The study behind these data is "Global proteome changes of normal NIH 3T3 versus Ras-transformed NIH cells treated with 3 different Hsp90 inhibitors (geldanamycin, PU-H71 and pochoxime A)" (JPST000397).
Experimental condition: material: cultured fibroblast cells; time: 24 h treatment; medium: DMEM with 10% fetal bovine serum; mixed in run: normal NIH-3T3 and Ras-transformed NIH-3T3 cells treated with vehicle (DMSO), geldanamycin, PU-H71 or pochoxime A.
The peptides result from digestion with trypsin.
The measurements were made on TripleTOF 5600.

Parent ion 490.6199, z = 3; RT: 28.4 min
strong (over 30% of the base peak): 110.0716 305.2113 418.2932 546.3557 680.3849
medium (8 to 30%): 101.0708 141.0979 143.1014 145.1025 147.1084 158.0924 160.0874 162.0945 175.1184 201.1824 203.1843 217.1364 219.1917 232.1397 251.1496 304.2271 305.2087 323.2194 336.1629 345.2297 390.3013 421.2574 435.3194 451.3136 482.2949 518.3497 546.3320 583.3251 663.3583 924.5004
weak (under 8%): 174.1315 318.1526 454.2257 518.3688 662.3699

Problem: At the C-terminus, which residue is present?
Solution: Arginine, i.e. R.

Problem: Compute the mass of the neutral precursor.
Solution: With 1.00728 as the proton mass, (m/z − 1.00728) × 3 = 1468.838 Da.

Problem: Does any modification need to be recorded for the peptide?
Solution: Reportable modification: yes; an iTRAQ 8-plex tag on the N-terminus.

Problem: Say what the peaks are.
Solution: y1 (175.1184), y2 (232.1397), y3 (345.2297), y5 (583.3251), y6 (680.3849), y8 (924.5004), b1 (418.2932), b2 (546.3557), y1-NH3 (158.0924), y6-H2O (662.3699), y6-NH3 (663.3583), a1 (390.3013), a2 (518.3688), internal HI (251.1496), internal PTH-H2O (318.1526), internal PTH (336.1629), Q immonium (101.0708), H immonium (110.0716), intact tag (305.2113)

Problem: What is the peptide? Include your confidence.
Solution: (+304.21)-LQPFPTHIGR
P(correct): 99%